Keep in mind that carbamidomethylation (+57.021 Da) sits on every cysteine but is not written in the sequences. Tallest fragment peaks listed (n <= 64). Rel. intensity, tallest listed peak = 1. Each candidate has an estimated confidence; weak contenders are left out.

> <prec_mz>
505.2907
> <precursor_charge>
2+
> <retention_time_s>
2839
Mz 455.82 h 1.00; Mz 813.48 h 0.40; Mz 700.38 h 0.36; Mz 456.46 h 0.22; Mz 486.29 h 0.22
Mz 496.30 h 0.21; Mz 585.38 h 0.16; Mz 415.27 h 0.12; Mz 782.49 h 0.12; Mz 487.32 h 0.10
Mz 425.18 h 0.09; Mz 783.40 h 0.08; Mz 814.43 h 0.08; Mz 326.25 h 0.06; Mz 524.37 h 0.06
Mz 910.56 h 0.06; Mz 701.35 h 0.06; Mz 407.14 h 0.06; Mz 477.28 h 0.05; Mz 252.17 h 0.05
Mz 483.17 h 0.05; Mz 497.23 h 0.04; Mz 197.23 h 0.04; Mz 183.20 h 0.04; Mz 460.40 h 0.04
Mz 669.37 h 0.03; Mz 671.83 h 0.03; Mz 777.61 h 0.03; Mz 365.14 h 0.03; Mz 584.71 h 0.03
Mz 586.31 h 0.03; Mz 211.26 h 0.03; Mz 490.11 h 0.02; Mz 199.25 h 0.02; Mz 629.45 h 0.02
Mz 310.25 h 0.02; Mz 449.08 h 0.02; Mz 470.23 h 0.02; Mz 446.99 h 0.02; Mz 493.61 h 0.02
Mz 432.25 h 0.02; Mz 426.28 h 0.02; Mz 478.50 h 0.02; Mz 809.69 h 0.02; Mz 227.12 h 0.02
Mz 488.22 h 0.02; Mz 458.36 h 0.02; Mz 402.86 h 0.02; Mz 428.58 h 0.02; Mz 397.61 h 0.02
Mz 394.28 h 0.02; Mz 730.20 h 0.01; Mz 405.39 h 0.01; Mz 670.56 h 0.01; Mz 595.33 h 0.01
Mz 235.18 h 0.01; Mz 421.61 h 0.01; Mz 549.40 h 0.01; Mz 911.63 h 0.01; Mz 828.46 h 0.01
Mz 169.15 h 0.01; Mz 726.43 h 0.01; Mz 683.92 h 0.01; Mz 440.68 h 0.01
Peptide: VPLDVAYAR(+6.02), probability 99%
Modifications: a heavy SILAC label on R9
Calculated monoisotopic mass: 1008.5700 Da
Mass error: -3.1 ppm
Backbone bonds with an ion: 7 of 8
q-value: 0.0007
Source protein: Plectin (Plec, Q9QXS1)
Protein's organism: Mus musculus
Measured neutral mass: 1008.567 Da
Peaks accounted for:
y8^2+: 455.82
y7: 813.48
y6: 700.38
y4: 486.29
y5: 585.38
y3: 415.27
y4 M+1: 487.32
b4: 425.18
y7 M+1: 814.43
b5: 524.37
y8: 910.56
y6 M+1: 701.35
y2: 252.17
b2: 197.23
y5 M+1: 586.31
b3: 310.25
b4 M+1: 426.28
y8 M+1: 911.63

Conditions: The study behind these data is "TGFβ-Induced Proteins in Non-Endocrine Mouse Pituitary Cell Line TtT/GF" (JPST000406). Sample: Mus musculus. Sample conditions: strain: TtT/GF; material: cultured cells; silac mix: vehicle (light) and TGFβ (heavy); fraction: fraction 9. Protease: trypsin. Acquired on LTQ Orbitrap. Fragment tolerance: 0.5 m/z.